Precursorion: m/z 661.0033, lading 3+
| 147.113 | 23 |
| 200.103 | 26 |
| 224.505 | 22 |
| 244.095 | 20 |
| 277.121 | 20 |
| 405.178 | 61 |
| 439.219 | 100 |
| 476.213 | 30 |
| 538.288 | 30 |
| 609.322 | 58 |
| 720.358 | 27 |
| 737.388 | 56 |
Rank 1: FEQAIEGLDQLQAVYEK
Confidence in the match: 0.99
Modifications: none
Monoisotopic mass: 1979.9840 Da
Error: +2.0 ppm
Cleavages seen: 8 of 16
Species: Bacillus subtilis
Measured neutral mass: 1979.988 Da
Peak annotations: 147.11 y1; 200.10 internal-QA; 244.10 internal-DQ; 277.12 b2; 405.18 b3; 439.22 y3; 476.21 b4; 538.29 y4; 609.32 y5; 720.36 y6-NH3; 737.39 y6

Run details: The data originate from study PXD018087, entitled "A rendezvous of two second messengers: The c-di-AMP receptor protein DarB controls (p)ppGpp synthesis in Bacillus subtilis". The sample was obtained from Bacillus subtilis subsp. subtilis str. 168. The study sought binding partners of the c-di-AMP receptor protein DarB in Bacillus subtilis. His-tagged DarB immobilised on a Ni-NTA column was incubated with B. subtilis crude extract, with an empty vector column as control. In vivo, Strep-tagged DarB or an empty vector was enriched from cells grown at low or high potassium, and co-eluting proteins were identified by LC-MS/MS of gel bands. Conditions of this sample: strain: 168; material: affinity pull-down eluate; extract: SDS-PAGE gel band, in-gel trypsin digest. Proteins were subjected to digestion with trypsin. The data were collected using HCD fragmentation.